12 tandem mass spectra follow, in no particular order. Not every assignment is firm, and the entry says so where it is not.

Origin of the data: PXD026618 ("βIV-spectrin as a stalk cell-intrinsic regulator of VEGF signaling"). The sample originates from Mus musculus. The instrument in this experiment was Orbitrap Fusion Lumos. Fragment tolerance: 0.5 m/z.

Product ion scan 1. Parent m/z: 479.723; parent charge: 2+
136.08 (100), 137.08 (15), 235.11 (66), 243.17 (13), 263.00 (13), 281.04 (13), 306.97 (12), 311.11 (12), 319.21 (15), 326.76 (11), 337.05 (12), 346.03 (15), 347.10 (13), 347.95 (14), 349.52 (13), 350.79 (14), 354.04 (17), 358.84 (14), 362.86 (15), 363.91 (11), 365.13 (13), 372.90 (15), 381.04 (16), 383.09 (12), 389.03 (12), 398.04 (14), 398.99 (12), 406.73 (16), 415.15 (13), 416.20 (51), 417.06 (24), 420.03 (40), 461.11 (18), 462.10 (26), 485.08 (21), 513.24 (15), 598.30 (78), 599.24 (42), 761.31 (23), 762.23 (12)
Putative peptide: VYLS(ph)PGSR
ID confidence: firm, 99%
Molecular formula: C39H64N11O15P
Measured neutral mass: 957.431 Da
Order not shown by the fragments: V1-Y2, L3-S4, G6-R8
Ion assignments: 136.08: imm Y, 235.11: a2, 263.00: b2, 319.21: y3, 416.20: y4, 598.30: y6-H3PO4, 761.31: y7-H3PO4, 762.23: y7-H3PO4 iso1

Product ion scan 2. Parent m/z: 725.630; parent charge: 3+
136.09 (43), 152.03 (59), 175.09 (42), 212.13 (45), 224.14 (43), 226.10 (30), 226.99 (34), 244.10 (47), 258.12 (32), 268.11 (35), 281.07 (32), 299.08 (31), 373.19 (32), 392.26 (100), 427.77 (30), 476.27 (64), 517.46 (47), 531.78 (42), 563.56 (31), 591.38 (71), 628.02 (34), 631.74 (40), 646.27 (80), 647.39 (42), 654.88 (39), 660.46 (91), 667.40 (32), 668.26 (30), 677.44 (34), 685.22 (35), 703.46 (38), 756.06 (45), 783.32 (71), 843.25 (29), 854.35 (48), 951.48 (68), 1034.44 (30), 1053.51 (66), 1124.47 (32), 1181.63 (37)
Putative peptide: S(ph)PTNSSEIFT(ph)PAHEENVR
ID confidence: fair, 80%
Lower-ranked matches: SPTNS(ph)SEIFT(ph)PAHEENVR (speculative, 5%); SPTNSS(ph)EIFT(ph)PAHEENVR (speculative, 5%); SPT(ph)NSSEIFT(ph)PAHEENVR (speculative, 5%)
Measured neutral mass: 2173.868 Da
Ion assignments, taking the likeliest candidate: 175.09: y1, 268.11: b3-H3PO4, 392.26: y6++ or b7++, 476.27: y8++, 591.38: y10-H3PO4++, 646.27: y5, 647.39: y5 iso1, 685.22: b7-H3PO4, 783.32: y6, 854.35: y7, 951.48: y8, 1034.44: y9-H3PO4

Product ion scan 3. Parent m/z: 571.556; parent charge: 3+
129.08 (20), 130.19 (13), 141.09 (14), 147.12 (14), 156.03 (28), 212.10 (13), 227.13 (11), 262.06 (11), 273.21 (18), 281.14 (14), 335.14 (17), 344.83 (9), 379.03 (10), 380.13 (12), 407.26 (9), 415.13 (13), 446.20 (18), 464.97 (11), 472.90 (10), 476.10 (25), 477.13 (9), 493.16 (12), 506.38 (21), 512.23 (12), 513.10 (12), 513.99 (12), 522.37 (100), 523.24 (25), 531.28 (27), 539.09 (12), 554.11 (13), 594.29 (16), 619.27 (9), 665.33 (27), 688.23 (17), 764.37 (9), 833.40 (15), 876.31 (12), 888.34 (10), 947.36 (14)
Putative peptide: unknown
Measured neutral mass: 1711.646 Da

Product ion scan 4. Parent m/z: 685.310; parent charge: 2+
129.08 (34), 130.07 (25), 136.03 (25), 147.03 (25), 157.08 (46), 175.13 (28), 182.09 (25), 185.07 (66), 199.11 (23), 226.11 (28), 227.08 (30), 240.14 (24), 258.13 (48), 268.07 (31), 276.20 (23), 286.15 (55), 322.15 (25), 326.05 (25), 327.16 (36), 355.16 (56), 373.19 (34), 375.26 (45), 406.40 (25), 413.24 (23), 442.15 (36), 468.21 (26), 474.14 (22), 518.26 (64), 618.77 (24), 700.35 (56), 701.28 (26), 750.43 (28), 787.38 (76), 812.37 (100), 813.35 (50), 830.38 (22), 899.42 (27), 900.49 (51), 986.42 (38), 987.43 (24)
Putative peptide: REAQSEEIAT(ph)R
ID confidence: good, 95%
Molecular formula: C51H89N18O24P
Measured neutral mass: 1368.605 Da
Order not shown by the fragments: R1-E2, A3-E7, I8-T10
Ion assignments: 129.08: a1, 157.08: y1-H2O, 175.13: y1, 258.13: a2 or y2-H3PO4, 268.07: b2-H2O, 286.15: b2, 442.15: y4-H3PO4, 468.21: b4-NH3, 700.35: y6-H3PO4, 787.38: y7-H3PO4, 812.37: b7-H2O, 813.35: b7-H2O iso1, 830.38: b7, 986.42: y9-H3PO4, 987.43: y9-H3PO4 iso1

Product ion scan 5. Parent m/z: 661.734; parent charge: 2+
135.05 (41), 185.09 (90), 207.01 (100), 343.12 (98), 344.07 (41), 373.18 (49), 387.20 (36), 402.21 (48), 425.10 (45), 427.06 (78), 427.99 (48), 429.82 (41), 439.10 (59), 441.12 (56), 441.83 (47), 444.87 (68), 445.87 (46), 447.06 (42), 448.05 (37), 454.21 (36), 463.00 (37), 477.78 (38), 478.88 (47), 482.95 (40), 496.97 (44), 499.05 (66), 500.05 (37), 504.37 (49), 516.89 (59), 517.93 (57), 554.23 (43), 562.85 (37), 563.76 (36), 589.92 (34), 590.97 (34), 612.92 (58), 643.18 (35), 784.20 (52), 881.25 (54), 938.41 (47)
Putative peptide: no confident match
Measured neutral mass: 1321.453 Da

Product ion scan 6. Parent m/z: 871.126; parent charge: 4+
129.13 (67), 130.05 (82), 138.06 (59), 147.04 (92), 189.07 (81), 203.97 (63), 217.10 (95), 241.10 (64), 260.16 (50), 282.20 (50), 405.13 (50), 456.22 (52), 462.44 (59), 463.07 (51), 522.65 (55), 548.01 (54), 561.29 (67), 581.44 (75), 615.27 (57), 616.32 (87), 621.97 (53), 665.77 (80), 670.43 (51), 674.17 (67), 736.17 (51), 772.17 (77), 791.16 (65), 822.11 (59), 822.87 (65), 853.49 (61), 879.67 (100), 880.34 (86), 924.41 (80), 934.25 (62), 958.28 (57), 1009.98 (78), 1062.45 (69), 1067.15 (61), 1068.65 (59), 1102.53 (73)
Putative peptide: not identified
Measured neutral mass: 3480.475 Da

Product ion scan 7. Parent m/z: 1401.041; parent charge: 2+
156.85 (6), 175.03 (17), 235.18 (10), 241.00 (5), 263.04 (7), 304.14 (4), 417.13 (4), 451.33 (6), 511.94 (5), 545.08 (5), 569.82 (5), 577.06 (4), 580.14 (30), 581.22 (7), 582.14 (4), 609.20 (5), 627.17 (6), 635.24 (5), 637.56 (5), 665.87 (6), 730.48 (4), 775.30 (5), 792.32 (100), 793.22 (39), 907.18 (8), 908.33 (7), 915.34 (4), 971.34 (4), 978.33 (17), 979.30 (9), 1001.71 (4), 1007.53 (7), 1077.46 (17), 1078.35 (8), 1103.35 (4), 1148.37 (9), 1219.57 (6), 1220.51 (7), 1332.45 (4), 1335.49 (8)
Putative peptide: none found
Measured neutral mass: 2800.067 Da

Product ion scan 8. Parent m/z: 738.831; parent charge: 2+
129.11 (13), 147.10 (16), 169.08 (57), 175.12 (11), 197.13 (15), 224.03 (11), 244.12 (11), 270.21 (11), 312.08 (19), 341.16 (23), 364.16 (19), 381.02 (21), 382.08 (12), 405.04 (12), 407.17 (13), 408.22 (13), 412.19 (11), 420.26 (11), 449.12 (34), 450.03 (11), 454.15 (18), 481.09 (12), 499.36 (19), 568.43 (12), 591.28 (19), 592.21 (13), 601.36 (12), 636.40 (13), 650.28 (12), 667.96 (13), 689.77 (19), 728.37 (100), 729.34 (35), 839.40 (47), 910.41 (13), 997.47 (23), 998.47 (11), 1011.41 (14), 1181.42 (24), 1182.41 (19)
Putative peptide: T(ph)IVATGDM(ox)PISM(ox)K with an M+1 precursor
ID confidence: fair, 80%
Lower-ranked matches: TIVAT(ph)GDM(ox)PISM(ox)K with an M+1 precursor (speculative, 15%)
Measured neutral mass: 1475.647 Da (M+1 peak)
Ion assignments, taking the likeliest candidate: 129.11: y1-H2O, 147.10: y1, 197.13: b2-H3PO4, 364.16: y3-NH3, 381.02: y3, 591.28: y5, 689.77: parent-H3PO4++, 910.41: y8, 997.47: b10-H3PO4, 998.47: b10-H3PO4 iso1, 1011.41: y9, 1181.42: y11

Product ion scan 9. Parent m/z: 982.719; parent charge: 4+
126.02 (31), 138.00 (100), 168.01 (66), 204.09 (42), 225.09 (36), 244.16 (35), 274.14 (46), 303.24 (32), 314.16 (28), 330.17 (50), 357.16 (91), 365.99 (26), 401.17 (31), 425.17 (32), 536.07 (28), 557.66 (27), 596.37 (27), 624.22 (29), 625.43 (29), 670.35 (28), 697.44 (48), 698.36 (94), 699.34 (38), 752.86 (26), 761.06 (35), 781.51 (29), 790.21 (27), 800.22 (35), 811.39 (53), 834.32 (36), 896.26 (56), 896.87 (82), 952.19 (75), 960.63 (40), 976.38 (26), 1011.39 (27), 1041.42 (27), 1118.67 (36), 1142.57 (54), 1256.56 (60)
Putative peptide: no confident match
Measured neutral mass: 3926.847 Da

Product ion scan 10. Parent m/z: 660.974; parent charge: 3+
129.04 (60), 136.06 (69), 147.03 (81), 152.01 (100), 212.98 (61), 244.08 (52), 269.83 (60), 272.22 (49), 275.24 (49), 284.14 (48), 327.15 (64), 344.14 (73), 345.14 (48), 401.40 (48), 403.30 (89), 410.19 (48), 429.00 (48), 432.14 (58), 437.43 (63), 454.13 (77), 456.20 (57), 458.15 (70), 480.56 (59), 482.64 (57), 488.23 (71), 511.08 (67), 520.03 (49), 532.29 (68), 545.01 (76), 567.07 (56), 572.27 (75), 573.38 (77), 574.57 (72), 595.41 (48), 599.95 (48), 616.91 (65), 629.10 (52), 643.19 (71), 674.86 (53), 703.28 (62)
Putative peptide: unidentified
Measured neutral mass: 1979.900 Da

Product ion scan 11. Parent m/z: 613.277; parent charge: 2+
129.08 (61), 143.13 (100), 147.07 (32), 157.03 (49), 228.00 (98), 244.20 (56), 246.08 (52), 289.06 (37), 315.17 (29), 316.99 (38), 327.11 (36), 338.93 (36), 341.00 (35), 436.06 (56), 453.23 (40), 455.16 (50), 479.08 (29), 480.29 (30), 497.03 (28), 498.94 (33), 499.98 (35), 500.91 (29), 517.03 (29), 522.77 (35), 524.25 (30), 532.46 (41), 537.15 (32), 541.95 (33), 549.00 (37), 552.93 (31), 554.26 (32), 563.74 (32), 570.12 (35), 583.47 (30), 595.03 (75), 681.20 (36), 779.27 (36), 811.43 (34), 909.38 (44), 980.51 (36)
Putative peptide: SSAAIQNET(ph)PK
ID confidence: firm, 99%
Molecular formula: C47H81N14O22P
Measured neutral mass: 1224.539 Da
Order not shown by the fragments: S1-A3, I5-N7, E8-T9, P10-K11
Ion assignments: 129.08: y1-H2O, 147.07: y1 or a2, 157.03: b2-H2O, 228.00: b3-H2O, 244.20: y2, 246.08: b3, 316.99: b4, 327.11: y3-H3PO4, 455.16: y7++, 554.26: y4, 570.12: y5-H3PO4 or y10++, 811.43: y7-H3PO4, 909.38: y7, 980.51: y8

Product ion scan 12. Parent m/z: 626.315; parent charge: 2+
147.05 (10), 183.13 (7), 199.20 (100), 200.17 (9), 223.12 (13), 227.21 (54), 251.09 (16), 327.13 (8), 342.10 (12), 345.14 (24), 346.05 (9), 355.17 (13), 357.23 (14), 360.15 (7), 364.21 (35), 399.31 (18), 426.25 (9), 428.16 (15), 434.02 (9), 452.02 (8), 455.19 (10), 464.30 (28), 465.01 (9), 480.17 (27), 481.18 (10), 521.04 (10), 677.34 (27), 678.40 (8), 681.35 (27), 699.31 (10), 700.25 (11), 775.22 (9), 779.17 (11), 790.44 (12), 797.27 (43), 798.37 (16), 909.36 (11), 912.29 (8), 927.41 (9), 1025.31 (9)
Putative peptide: LLLDPSST(ph)PTK
ID confidence: fair, 80%
Lower-ranked matches: LLLDPSS(ph)TPTK (speculative, 5%); LLLDPS(ph)STPTK (speculative, 5%)
Measured neutral mass: 1250.615 Da
Ion assignments, taking the likeliest candidate: 147.05: y1, 199.20: a2, 227.21: b2, 327.13: y3-H2O, 345.14: y3, 399.31: y7++, 428.16: y4-H3PO4, 455.19: b4, 464.30: y9-H3PO4++, 699.31: y7-H3PO4, 700.25: y6, 797.27: y7, 798.37: y7 iso1, 912.29: y8, 927.41: y9-H3PO4, 1025.31: y9